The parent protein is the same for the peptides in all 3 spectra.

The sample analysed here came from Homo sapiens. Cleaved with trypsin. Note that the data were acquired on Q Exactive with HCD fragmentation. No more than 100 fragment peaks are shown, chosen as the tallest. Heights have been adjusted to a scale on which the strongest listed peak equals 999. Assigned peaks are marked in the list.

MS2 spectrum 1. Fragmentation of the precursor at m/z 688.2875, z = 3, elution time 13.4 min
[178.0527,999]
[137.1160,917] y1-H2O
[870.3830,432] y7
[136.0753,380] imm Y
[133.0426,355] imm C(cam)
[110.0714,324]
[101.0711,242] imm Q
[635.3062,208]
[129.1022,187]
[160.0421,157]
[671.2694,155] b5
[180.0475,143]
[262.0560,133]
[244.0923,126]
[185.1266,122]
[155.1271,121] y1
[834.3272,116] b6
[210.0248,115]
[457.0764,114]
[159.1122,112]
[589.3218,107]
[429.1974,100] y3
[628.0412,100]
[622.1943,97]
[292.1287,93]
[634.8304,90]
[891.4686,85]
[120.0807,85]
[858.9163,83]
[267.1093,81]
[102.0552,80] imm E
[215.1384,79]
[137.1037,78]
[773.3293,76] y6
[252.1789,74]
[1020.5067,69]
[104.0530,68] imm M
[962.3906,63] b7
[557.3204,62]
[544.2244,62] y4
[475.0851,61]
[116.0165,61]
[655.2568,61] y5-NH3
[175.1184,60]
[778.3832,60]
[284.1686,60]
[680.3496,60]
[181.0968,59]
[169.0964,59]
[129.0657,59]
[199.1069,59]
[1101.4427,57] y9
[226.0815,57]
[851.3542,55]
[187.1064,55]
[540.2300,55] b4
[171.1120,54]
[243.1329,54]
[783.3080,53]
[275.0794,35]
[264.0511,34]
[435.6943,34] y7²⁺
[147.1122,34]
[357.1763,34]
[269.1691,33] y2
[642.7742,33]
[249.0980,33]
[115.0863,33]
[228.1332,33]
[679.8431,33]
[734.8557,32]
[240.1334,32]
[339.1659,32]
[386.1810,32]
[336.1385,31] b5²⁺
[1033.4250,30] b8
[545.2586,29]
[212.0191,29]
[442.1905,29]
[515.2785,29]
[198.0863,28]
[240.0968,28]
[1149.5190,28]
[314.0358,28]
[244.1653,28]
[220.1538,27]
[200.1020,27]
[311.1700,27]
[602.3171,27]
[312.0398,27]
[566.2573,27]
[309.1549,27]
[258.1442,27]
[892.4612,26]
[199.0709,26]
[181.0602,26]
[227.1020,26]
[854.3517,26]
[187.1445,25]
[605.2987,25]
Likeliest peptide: K[Label:13C(6)15N(2)]ENC[Carbamidomethyl]MYQAC[Carbamidomethyl]PTQDC[Carbamidomethyl]NK[Label:13C(6)15N(2)]
Probability: 99%

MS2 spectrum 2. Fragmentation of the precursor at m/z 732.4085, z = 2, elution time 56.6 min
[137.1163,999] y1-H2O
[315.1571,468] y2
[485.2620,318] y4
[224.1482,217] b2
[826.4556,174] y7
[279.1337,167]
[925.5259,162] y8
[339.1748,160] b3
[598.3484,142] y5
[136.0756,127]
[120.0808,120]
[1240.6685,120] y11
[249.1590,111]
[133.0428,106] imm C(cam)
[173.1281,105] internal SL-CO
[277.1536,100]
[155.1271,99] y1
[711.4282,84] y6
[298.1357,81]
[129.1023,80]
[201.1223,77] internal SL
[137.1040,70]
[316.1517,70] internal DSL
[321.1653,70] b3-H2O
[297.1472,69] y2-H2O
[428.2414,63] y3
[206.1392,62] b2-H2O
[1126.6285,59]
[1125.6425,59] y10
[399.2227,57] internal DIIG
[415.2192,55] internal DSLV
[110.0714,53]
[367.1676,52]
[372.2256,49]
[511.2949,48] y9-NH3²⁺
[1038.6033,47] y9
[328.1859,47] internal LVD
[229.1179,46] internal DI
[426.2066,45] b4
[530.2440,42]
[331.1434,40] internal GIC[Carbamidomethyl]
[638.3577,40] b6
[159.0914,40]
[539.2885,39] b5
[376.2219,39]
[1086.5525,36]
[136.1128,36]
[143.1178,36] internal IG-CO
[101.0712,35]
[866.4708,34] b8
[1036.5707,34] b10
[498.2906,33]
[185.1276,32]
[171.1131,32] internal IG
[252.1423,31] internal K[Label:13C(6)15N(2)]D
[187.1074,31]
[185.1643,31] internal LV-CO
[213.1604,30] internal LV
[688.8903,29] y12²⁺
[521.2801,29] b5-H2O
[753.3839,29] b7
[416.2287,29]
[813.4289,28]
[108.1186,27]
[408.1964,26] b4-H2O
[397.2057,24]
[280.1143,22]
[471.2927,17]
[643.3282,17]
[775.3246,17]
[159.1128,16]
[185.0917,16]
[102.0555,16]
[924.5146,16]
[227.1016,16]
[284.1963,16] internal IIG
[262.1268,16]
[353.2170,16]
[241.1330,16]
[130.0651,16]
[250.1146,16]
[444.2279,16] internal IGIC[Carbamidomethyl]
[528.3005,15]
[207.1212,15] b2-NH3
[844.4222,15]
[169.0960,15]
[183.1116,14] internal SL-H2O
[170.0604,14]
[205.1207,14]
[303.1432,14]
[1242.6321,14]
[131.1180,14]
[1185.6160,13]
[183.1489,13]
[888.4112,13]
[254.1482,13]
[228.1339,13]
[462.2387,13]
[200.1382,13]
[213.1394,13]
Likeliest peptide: SK[Label:13C(6)15N(2)]DSLVDIIGIC[Carbamidomethyl]K[Label:13C(6)15N(2)]
Probability: 99%

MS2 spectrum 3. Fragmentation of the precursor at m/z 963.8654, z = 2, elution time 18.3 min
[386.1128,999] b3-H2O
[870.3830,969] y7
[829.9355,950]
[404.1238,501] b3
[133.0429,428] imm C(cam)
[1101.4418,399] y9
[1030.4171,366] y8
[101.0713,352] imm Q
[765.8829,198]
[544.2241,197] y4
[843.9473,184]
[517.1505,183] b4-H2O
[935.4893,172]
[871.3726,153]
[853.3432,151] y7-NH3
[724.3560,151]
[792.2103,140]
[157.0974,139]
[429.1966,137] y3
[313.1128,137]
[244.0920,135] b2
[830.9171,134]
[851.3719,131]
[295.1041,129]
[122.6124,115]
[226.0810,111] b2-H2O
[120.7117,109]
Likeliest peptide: ENC[Carbamidomethyl]MYQAC[Carbamidomethyl]PTQDC[Carbamidomethyl]NK[Label:13C(6)15N(2)]
Probability: 99%

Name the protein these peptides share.
Replication protein A 70 kDa DNA-binding subunit (RPA1, P27694).

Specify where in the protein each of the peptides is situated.
SKDSLVDIIGICK (312-324), KENCMYQACPTQDCNK (473-488), ENCMYQACPTQDCNK (474-488).

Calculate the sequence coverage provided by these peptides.
Sequence coverage: 29/616 residues, 5%.